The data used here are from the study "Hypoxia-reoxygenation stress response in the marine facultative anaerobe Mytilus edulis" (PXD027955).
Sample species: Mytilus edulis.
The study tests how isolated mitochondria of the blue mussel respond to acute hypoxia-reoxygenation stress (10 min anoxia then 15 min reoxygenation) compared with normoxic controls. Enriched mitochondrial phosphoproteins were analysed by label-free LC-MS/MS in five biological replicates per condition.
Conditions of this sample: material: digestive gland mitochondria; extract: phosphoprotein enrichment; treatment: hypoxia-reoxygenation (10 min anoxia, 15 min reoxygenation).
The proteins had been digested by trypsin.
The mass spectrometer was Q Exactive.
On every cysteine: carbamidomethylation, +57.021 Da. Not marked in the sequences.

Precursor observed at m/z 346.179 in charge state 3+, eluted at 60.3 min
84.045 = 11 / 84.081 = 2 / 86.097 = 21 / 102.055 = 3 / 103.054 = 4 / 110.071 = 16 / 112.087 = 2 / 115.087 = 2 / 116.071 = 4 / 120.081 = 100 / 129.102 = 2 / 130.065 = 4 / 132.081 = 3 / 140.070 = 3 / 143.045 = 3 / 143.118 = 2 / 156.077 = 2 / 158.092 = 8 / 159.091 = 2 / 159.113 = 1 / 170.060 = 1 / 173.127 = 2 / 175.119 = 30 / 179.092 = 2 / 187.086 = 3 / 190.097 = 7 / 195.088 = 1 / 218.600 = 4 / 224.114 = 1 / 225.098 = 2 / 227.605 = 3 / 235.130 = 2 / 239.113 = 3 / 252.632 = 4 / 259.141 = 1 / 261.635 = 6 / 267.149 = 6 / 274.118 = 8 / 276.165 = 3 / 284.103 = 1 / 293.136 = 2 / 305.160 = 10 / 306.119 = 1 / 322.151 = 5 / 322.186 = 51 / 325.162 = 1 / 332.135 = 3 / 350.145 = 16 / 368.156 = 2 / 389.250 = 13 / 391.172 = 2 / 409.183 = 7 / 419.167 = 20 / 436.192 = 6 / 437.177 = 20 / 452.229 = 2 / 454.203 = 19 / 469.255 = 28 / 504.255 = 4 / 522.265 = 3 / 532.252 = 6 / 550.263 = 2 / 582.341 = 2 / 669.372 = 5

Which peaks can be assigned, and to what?
E-H2O immonium (84.045); L/I immonium (86.097); a1 (102.055); H immonium (110.071); R-NH3 immonium (112.087); F immonium (120.081); y1-NH3 (158.092); y1 (175.119); internal-HS (225.098); y3++ (235.130); internal-TH (239.113); y2-NH3 (305.160); y2 (322.186); b3-H2O (350.145); b3 (368.156); b4-H2O (437.177); y3-NH3 (452.229); y3 (469.255); b5-H2O (550.263); y4 (582.341); y5 (669.372)

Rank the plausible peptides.
ETHSIFFR (secure)

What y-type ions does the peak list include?
y1, y2, y3, y4 and y5.